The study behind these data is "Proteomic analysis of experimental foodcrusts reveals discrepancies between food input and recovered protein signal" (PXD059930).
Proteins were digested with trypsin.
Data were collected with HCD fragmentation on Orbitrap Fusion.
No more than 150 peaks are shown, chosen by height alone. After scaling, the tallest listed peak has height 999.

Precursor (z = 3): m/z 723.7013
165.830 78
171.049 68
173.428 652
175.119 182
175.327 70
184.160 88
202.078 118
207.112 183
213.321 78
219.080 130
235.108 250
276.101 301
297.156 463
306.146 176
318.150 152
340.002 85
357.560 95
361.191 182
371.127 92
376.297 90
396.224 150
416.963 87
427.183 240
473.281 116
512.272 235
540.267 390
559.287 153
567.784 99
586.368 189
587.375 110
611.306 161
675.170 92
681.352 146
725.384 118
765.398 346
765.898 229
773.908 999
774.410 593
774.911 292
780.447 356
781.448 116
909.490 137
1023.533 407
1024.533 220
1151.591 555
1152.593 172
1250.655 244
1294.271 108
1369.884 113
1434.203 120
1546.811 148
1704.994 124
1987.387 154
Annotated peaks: 175.12 y1 +R; 473.28 y4 +NAI; 586.37 y5 +L; 780.45 y7 +GH; 909.49 y8 +E; 1023.53 y9 +N; 512.27 y9^2+; 1151.59 y10 +Q; 1250.66 y11 +V; 725.38 y13^2+ +AQ; 1546.81 y14 +P; 773.91 y14^2+; 235.11 b2 +YA; 306.15 b3 +A; 567.78 y10-17^2+; 681.35 y12-17^2+; 765.40 y14-17^2+; 559.29 b6-64; 207.11 a2; 219.08 AM[Oxidation] internal; 276.10 AM[Oxidation]G internal; 297.16 PAQ internal; 318.15 M[Oxidation]GL internal; 396.22 PAQV internal; 587.38 y5 isotope; 765.90 y14-17^2+ isotope; 774.41 y14^2+ isotope; 774.91 y14^2+ 2nd isotope; 781.45 y7 isotope; 1024.53 y9 isotope; 1152.59 y10 isotope
Possible peptides: {"YAAM[Oxidation]GLPAQVQNEGHLNAIR": "99%"}
Modifications: oxidation on M4
Error: +1.1 ppm
Backbone bonds with an ion: 12 of 19
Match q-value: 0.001
Source protein: Glycogen debranching enzyme (LOC106599117, A0A1S3QZX8)
Location: 268-287
Measured neutral mass: 2168.082 Da
Residues whose order the peaks leave open: Y1-A2, M4-L6, A8-Q9, G14-H15, N17-I19